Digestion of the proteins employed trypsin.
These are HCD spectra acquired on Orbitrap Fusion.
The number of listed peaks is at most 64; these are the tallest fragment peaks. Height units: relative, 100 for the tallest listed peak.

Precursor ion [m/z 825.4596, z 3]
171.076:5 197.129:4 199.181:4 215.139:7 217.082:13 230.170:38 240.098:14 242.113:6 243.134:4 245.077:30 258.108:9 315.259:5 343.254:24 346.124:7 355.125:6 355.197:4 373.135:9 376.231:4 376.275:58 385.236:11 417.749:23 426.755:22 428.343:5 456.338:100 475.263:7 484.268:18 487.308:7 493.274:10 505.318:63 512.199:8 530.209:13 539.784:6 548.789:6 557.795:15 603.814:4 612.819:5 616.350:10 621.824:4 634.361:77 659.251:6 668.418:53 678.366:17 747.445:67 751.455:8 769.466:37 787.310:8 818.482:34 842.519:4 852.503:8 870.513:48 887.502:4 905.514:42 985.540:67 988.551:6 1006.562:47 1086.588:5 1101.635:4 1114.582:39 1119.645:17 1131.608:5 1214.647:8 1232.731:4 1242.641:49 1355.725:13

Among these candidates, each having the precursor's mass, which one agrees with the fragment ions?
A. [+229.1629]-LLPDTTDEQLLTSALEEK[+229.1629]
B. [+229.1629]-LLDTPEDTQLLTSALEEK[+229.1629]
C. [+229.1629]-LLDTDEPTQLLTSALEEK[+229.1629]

A, that is, [+229.1629]-LLPDTTDEQLLTSALEEK[+229.1629].

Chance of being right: 0.99
Labelled peaks: int. LT-18 197.13, int. LT 215.14, int. DT 217.08, intact tag 230.17, int. EQ-18 240.10, int. LE 243.13, int. DE 245.08, int. EQ 258.11, a1 315.26, b1 343.25, int. TDE 346.12, int. DEQ-18 355.13, int. DEQ 373.14, y1 376.28, a2 428.34, b2 456.34, y2-18 487.31, y2 505.32, int. PDTTD 530.21, y3-18 616.35, y3 634.36, int. PDTTDE 659.25, b4 668.42, y4 747.45, b5-18 751.46, b5 769.47, y5 818.48, a6 842.52, b6-18 852.50, b6 870.51, y6-18 887.50, y6 905.51, b7 985.54, y7-18 988.55, y7 1006.56, a8 1086.59, y8-18 1101.64, b8 1114.58, y8 1119.65, a9 1214.65, y9 1232.73, b9 1242.64, b10 1355.73